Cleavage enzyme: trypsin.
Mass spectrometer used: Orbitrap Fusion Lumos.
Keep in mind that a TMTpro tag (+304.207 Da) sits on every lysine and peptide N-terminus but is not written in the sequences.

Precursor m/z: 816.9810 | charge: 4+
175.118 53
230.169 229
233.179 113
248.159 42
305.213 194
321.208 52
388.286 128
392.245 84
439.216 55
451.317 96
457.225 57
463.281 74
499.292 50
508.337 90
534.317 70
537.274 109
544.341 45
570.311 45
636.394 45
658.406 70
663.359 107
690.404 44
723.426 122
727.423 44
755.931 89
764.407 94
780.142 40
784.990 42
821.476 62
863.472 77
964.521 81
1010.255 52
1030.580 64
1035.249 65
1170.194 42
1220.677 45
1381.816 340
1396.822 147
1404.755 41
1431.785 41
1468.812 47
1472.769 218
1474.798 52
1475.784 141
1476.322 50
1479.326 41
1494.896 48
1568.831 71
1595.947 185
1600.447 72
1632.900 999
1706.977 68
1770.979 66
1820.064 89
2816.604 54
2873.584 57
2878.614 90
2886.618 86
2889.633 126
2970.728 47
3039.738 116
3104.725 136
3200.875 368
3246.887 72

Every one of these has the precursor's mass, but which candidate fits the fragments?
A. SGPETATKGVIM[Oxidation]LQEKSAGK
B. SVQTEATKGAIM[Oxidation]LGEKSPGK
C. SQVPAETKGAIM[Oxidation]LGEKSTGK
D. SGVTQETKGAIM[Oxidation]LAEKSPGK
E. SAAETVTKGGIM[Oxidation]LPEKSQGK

Choice E (SAAETVTKGGIM[Oxidation]LPEKSQGK). b and y ion matches: 4 for A, 5 for B, 3 for C, 4 for D and 18 for E.

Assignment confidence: 99%
Peak labels:
451.32 y1 +K
508.34 y2 +G
636.39 y3 +Q
723.43 y4 +S
1381.82 y7 +PEK
1494.90 y8 +L
821.48 y9++ +M[Oxidation]
392.25 b1 +S
463.28 b2 +A
534.32 b3 +A
663.36 b4 +E
764.41 b5 +T
863.47 b6 +V
964.52 b7 +T
1396.82 b8 +K
727.42 b9++ +G
755.93 b10++ +G
1770.98 b12 +IM[Oxidation]
690.40 b8-NH3++
1706.98 b12-CH4SO
1820.06 b13-CH4SO
305.21 tag ion